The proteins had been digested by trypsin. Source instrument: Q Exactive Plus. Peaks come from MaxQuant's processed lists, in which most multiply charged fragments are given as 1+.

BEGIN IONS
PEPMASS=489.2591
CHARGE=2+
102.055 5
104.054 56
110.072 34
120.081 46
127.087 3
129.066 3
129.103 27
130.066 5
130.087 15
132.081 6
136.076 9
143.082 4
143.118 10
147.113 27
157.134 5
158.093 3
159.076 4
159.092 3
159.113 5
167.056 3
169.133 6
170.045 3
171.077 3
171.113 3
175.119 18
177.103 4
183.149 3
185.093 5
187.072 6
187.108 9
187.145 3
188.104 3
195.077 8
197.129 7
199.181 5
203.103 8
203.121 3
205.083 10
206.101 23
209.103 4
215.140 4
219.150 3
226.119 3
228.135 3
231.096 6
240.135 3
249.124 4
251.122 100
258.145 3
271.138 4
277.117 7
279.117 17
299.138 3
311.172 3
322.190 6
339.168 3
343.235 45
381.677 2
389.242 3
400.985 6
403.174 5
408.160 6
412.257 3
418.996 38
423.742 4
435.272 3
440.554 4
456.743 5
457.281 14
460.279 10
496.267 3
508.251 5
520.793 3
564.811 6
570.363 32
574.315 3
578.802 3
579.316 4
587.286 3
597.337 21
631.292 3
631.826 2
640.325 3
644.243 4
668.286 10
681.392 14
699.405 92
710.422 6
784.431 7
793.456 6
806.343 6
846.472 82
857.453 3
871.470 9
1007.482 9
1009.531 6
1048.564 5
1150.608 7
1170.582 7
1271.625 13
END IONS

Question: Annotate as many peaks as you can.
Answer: 147.113 (y1 +K), 343.235 (y3 +PV), 457.281 (y4 +N), 570.363 (y5 +I), 699.405 (y6 +E), 846.472 (y7 +F), 423.742 (y7++), 279.117 (b2 +MF), 408.160 (b3 +E), 129.103 (y1-H2O), 130.087 (y1-NH3), 681.392 (y6-H2O), 251.122 (a2), 169.133 (internal-PV-CO), 197.129 (internal-PV), 228.135 (internal-IN), 249.124 (internal-FE-CO), 277.117 (internal-FE), 311.172 (internal-NPV), 102.055 (imm E), 104.054 (imm M), 120.081 (imm F)

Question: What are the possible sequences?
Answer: MFEINPVK
Probability correct: 0.99
Also possible: none close

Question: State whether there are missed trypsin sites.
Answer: Zero.

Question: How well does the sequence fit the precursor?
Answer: That is an error of -1.6 ppm, since the calculated m/z is 489.2599.